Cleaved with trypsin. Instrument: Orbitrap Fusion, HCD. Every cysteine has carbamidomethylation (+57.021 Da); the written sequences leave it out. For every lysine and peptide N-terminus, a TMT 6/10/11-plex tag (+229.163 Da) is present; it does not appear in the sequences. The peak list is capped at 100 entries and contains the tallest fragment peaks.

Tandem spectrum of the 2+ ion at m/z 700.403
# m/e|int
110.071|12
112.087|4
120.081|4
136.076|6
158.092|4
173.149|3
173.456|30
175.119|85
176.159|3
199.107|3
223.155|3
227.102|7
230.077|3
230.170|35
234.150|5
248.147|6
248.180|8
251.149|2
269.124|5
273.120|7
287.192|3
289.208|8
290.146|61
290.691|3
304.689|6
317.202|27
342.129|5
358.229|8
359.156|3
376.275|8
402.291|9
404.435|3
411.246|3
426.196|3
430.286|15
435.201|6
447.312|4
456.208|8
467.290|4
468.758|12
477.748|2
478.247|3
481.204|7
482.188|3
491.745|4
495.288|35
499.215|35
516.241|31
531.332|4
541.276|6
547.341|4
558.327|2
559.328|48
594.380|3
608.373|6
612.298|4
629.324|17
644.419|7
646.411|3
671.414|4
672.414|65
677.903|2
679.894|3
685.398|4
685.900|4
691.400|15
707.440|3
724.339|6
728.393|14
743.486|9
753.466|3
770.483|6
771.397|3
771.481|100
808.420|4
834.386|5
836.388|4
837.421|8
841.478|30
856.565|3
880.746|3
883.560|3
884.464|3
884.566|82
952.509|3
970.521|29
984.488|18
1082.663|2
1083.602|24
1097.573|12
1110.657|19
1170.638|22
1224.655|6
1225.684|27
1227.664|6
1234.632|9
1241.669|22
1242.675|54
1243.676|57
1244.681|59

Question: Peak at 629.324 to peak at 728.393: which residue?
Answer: The residue mass of valine (V) is 99.068, which matches the gap of 99.069.

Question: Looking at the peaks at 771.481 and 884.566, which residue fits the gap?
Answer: Spacing 113.085 -> leucine or isoleucine (L/I), residue mass 113.084.

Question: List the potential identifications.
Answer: SIELVLPEDR [near certain]

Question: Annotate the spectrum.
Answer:
175.119	y1+
290.146	y2+
516.241	y4+
629.324	y5+
728.393	y6+
841.478	y7+
970.521	y8+
1083.602	y9+
317.202	b1+
430.286	b2+
559.328	b3+
672.414	b4+
771.481	b5+
884.566	b6+
1110.657	b8+
1225.684	b9+
158.092	y1-NH3+
273.120	y2-NH3+
499.215	y4-NH3+
612.298	y5-NH3+
952.509	y8-H2O+
753.466	b5-H2O+
289.208	a1+
402.291	a2+
531.332	a3+
644.419	a4+
743.486	a5+
856.565	a6+
1082.663	a8+
691.400	prec-H2O++
199.107	int. PE-CO
227.102	int. PE
342.129	int. PED
112.087	immonium R-NH3
230.170	cleaved tag
Apparently also in the isolation window: QHIVNDMNPGNLHLFINAYNSR, 4+, precursor 699.86. Ions: b2+ 495.288, b3+ 608.373, b4+ 707.440, y6+ 724.339, y7+ 837.421, y8+ 984.488, y9+ 1097.573, y10+ 1234.632